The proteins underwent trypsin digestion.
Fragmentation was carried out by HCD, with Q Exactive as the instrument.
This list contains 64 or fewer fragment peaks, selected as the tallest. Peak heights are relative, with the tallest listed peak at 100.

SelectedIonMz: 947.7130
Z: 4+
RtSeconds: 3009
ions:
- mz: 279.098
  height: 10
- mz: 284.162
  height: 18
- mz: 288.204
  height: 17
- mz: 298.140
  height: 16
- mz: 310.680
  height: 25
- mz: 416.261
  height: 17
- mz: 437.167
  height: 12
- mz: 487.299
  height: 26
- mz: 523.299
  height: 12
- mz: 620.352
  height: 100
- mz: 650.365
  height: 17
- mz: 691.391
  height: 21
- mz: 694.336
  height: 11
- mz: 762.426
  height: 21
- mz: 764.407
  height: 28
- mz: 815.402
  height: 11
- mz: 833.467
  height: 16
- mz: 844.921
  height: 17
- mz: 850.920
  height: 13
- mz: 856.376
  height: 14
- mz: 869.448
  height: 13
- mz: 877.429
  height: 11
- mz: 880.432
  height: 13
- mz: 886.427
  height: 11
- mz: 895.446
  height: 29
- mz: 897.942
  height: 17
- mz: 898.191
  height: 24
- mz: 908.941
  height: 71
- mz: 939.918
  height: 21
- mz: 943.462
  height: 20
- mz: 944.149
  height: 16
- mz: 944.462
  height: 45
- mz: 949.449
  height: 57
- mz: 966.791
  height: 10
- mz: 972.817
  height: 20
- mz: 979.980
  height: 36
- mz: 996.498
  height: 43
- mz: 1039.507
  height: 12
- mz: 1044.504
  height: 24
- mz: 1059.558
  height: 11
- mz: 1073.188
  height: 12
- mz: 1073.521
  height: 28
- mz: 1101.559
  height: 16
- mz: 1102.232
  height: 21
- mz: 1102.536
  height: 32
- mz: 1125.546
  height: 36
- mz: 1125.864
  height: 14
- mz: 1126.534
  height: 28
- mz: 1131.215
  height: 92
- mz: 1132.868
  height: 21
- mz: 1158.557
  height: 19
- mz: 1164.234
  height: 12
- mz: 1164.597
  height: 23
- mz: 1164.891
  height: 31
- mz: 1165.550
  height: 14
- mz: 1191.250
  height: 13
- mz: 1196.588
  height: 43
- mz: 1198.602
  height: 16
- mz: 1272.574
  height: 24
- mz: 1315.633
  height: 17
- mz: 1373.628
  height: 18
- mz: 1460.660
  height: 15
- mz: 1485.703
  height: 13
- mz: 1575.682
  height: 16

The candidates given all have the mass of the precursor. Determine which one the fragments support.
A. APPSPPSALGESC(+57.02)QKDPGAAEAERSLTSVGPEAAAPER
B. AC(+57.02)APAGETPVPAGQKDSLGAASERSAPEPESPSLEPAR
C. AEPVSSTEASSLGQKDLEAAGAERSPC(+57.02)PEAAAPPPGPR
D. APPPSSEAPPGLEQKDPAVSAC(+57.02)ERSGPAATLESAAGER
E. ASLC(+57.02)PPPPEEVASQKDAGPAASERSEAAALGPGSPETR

(C)
Count the b and y ions that match: 2 for A, 2 for B, 24 for C, 2 for D and 1 for E.

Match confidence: 0.99
Marked peaks: 284.162 (int. PVS) | 298.140 (b3) | 310.680 (y6 2+) | 523.299 (y5) | 620.352 (y6) | 691.391 (y7) | 762.426 (y8) | 815.402 (y24 3+) | 833.467 (y9) | 844.921 (y16 2+) | 850.920 (b17 2+) | 880.432 (y17 2+) | 908.941 (y18 2+) | 943.462 (precursor-NH3 4+) | 944.462 (y19 2+) | 972.817 (y29 3+) | 979.980 (y20 2+) | 996.498 (y30 3+) | 1039.507 (y31 3+) | 1044.504 (y21 2+) | 1059.558 (y11) | 1073.188 (y32 3+) | 1073.521 (y32 3+ isotope) | 1131.215 (y34 3+) | 1158.557 (y23 2+) | 1164.234 (y35 3+) | 1196.588 (y36 3+)